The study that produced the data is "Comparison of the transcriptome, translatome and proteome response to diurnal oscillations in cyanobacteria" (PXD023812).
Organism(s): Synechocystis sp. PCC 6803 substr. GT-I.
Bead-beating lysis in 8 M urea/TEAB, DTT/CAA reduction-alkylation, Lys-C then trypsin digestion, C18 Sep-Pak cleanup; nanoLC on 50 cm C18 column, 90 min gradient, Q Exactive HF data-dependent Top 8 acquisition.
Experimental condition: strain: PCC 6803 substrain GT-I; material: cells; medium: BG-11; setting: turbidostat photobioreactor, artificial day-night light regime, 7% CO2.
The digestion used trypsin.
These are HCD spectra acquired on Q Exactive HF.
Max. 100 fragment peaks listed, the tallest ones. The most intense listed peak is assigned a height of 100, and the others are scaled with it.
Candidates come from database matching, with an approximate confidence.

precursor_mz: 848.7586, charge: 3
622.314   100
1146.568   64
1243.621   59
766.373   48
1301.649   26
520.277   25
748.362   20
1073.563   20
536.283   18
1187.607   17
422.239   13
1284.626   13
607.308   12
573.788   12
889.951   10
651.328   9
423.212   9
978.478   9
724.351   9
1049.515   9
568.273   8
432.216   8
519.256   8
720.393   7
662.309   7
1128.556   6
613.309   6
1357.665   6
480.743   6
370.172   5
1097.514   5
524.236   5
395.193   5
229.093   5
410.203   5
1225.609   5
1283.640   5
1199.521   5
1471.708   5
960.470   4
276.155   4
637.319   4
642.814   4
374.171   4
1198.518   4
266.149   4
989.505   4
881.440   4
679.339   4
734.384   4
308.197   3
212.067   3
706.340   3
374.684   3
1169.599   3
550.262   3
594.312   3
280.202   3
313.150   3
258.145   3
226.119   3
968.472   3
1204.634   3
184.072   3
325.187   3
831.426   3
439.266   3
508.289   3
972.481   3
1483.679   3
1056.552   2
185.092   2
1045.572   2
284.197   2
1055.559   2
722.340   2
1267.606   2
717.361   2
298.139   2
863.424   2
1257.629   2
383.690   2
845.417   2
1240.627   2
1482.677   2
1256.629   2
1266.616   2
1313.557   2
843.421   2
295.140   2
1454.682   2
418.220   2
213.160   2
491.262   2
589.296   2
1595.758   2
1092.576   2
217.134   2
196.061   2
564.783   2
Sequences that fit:
- SPQGPTPTPPINNPPAEELSPFEK (likely)
- PSQGPTPTPPINNPPAEELSPFEK (unlikely)
The order of two neighbouring residues is in doubt.
Assignments (first sequence):
b(2): 185.092
int(PQ): 226.119
int(NN): 229.093
y(2)-H2O: 258.145
int(PPA): 266.149
y(2): 276.155
b(3)-H2O: 295.140
int(PAE): 298.139
int(PPI): 308.197
b(3): 313.150
int(PIN): 325.187
b(4): 370.172
int(PFE): 374.171
int(PPAE): 395.193
int(PPIN): 422.239
y(4): 520.277
int(PPAEE): 524.236
int(PPINN): 536.283
b(6)-H2O: 550.262
y(10)-H2O^2: 564.783
b(6): 568.273
y(10)^2: 573.788
y(5)-H2O: 589.296
y(5): 607.308
y(11)-H2O^2: 613.309
y(11)^2: 622.314
int(PPAEEL): 637.319
y(12)^2: 679.339
y(6): 720.393
b(8)-H2O: 748.362
b(8): 766.373
y(7)-H2O: 831.426
b(9)-H2O: 845.417
b(9): 863.424
y(16)-NH3^2: 881.440
y(16)^2: 889.951
b(10): 960.470
y(8): 978.478
a(11): 1045.572
y(9): 1049.515
b(11)-H2O: 1055.559
b(11): 1073.563
y(10)-H2O: 1128.556
y(10): 1146.568
b(12)-H2O: 1169.599
b(12): 1187.607
y(11)-H2O: 1225.609
y(11): 1243.621
b(13)-H2O: 1283.640
b(13)-NH3: 1284.626
b(13): 1301.649
y(12): 1357.665
y(13)-NH3: 1454.682
y(13): 1471.708